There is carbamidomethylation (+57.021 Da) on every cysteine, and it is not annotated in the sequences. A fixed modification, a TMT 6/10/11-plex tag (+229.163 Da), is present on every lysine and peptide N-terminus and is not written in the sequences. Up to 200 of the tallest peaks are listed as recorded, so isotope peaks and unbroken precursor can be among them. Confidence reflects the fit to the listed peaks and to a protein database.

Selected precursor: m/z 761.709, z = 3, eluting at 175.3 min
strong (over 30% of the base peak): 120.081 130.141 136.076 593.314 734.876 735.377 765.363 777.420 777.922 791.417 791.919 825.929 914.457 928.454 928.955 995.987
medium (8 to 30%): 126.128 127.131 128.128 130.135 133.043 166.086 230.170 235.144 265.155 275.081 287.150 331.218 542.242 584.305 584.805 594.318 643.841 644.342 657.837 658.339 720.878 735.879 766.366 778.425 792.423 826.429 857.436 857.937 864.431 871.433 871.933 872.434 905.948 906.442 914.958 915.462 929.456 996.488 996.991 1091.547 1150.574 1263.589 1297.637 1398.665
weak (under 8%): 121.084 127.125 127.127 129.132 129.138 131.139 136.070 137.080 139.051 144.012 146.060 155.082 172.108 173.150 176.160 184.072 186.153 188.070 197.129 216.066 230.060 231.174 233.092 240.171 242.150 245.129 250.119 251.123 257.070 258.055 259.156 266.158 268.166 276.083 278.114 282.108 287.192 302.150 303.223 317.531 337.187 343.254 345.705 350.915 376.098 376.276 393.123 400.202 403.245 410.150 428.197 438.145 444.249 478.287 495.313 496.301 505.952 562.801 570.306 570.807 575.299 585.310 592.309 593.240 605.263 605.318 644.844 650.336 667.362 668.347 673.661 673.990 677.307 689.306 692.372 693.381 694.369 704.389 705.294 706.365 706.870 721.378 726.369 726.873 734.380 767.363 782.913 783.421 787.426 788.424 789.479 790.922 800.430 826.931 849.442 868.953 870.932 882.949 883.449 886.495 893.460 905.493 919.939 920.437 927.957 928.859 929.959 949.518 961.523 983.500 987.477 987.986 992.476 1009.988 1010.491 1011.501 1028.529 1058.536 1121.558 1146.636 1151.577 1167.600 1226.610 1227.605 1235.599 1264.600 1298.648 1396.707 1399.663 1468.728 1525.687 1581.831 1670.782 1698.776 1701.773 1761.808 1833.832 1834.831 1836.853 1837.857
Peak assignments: 120.08 (imm F); 121.08 (imm F 13C); 126.13 (reporter ion); 127.13 (reporter ion); 127.13 (reporter ion); 127.13 (reporter ion); 128.13 (reporter ion); 129.13 (reporter ion); 129.14 (reporter ion); 130.14 (reporter ion); 130.14 (reporter ion); 131.14 (reporter ion); 133.04 (imm C(cam)); 136.08 (imm Y); 137.08 (imm Y 13C); 155.08 (internal PG); 166.09 (y1); 230.17 (tag ion); 231.17 (tag ion 13C); 245.13 (internal FP); 250.12 (internal NY-CO); 251.12 (internal NY-CO 13C); 265.16 (y2); 266.16 (y2 13C); 268.17 (internal PGL); 275.08 (internal CN); 276.08 (internal CN 13C); 278.11 (internal NY); 302.15 (internal FPG); 303.22 (a1); 331.22 (b1); 403.25 (internal VFR); 428.20 (internal PGLC); 438.15 (internal CNY); 478.29 (b2); 542.24 (internal PGLCN); 575.30 (b3-H2O); 584.31 (b8 2+); 584.81 (b8 2+ 13C); 585.31 (b8 2+ 13C2); 593.31 (b3); 594.32 (b3 13C); 650.34 (b4); 657.84 (b9 2+); 658.34 (b9 2+ 13C); 706.37 (b10 2+); 706.87 (b10 2+ 13C); 726.37 (b11-NH3 2+); 726.87 (b11-NH3 2+ 13C); 734.88 (b11 2+); 735.38 (b11 2+ 13C); 735.88 (b11 2+ 13C2); 765.36 (b5); 766.37 (b5 13C); 767.36 (b5 13C2); 791.42 (b12 2+); 791.92 (b12 2+ 13C); 792.42 (b12 2+ 13C2); 864.43 (b6); 871.43 (b13 2+); 871.93 (b13 2+ 13C); 872.43 (b13 2+ 13C2); 919.94 (b14-NH3 2+); 920.44 (b14-NH3 2+ 13C); 928.45 (b14 2+); 928.96 (b14 2+ 13C); 929.46 (b14 2+ 13C2); 929.96 (b14 2+ 13C3); 983.50 (a7); 1009.99 (b15 2+); 1010.49 (b15 2+ 13C); 1011.50 (b7); 1150.57 (b8-NH3); 1151.58 (b8-NH3 13C); 1167.60 (b8); 1297.64 (b9-NH3); 1298.65 (b9-NH3 13C); 1581.83 (b12)
Suggested sequence: TFDGDVFRFPGLCNYVF
Certainty: 99%
Runners-up: none
PTMs: only the fixed ones; Elemental formula: C105[13C]4H152N23[15N]O28S; Share of listed intensity explained: 63%; Bond coverage: 16 of 16; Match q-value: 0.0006; Precursor neutral mass: 2282.105 Da; Cleavage: one end was not made by the enzyme

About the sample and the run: The sample under study is from Homo sapiens. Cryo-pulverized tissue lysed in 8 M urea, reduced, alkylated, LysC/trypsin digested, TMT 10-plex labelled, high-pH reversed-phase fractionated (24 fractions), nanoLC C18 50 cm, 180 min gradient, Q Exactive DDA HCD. Recorded for this sample: material: lung tissue; clinical group: never-smoker lung adenocarcinoma without EGFR or ALK alteration; extract: tryptic peptides, high-pH reversed-phase fraction, global proteome; fraction: 12. The protease here was trypsin. The spectra come from Q Exactive, and fragmentation was by HCD.